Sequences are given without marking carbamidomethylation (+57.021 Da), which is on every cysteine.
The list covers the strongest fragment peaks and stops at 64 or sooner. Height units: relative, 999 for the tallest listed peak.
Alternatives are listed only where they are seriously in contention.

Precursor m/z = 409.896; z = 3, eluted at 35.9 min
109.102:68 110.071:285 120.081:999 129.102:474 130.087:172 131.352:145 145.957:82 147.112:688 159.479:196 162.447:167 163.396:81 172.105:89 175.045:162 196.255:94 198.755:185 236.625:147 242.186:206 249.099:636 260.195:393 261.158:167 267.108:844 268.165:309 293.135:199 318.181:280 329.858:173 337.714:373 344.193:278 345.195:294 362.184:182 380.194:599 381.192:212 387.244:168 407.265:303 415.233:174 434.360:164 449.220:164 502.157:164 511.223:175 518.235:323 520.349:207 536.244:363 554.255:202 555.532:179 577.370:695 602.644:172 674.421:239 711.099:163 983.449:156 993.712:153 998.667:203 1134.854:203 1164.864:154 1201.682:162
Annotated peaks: y1 (147.112), y2 (260.195), y3 (407.265), y4 (520.349), y5 (577.370), y6 (674.421), y6++ (337.714), b2 (267.108), b3 (380.194), b5 (554.255), y1-H2O (129.102), y1-NH3 (130.087), y2-H2O (242.186), b2-H2O (249.099), b3-H2O (362.184), b5-H2O (536.244), internal LF (261.158), internal PGL (268.165), internal GLF (318.181), internal PGLF (415.233), imm. H (110.071), imm. F (120.081)
Call: EHLSSPGLFLK (0.99)
Chemical formula: C57H90N14O16; Share of listed intensity explained: 62%; Bond coverage: 8 of 10; Measured neutral mass: 1226.666 Da; Residues whose order the peaks leave open: E1-H2

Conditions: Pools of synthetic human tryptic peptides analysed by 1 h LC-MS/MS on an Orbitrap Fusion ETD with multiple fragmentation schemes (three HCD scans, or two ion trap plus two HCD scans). Recorded for this sample: run type: standard. Frag. method: HCD. The peptides are synthetic standards.